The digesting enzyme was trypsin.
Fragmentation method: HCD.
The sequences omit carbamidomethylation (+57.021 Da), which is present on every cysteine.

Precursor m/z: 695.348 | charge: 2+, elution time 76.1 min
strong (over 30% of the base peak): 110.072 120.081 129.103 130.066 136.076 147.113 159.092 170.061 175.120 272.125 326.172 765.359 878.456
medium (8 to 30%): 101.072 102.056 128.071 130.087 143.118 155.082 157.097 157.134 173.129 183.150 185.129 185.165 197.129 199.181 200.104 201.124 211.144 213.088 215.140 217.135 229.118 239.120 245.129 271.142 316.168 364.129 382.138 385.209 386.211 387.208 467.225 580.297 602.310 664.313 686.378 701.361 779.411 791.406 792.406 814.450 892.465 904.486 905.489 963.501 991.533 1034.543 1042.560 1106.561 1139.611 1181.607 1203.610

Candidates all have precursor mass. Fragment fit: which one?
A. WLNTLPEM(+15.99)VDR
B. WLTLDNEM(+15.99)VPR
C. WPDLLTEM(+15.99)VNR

Result: C, WPDLLTEM(+15.99)VNR. b and y ions that find a matching peak: 3 for A, 3 for B and 8 for C.

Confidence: secure, 99%
Peak labels: 102.056 is imm(E); 159.092 is imm(W); 175.120 is y1; 602.310 is y10^2; 664.313 is y5; 701.361 is y6-CH4SO; 765.359 is y6; 814.450 is y7-CH4SO; 878.456 is y7; 991.533 is y8; 1042.560 is y9-CH4SO; 1106.561 is y9; 1139.611 is y10-CH4SO; 1203.610 is y10